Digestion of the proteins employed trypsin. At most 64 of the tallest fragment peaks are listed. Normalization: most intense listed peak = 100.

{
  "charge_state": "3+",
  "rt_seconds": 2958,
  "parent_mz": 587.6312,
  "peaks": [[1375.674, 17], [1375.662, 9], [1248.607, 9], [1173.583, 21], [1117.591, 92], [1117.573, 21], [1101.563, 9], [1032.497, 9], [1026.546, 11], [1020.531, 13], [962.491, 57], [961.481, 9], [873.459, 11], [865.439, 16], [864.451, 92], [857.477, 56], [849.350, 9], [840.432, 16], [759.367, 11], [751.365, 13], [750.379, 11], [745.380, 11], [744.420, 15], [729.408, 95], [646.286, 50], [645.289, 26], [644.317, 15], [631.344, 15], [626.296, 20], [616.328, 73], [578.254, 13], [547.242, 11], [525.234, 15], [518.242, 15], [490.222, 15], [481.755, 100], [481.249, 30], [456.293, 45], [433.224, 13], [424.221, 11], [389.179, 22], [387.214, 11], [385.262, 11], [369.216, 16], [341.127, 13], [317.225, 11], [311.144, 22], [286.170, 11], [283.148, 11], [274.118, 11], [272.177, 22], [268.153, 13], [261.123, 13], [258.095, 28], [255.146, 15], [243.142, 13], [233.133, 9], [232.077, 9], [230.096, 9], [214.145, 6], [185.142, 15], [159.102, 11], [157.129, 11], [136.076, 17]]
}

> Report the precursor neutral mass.
1759.872 Da, calculated as (m/z − 1.00728) × 3.

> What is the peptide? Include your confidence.
ALTTPC[Carbamidomethyl]PYQLC[Carbamidomethyl]ALPR, 0.99

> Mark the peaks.
Y immonium at 136.076, y2-NH3 at 255.146, y2 at 272.177, b4-H2O at 369.216, y3 at 385.262, y4 at 456.293, y5 at 616.328, b6-H2O at 626.296, b6 at 644.317, y6 at 729.408, y7-NH3 at 840.432, y7 at 857.477, y8 at 1020.531, b9 at 1032.497, y9 at 1117.591

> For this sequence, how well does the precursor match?
By calculation the m/z is 587.6323, which means an error of -1.8 ppm.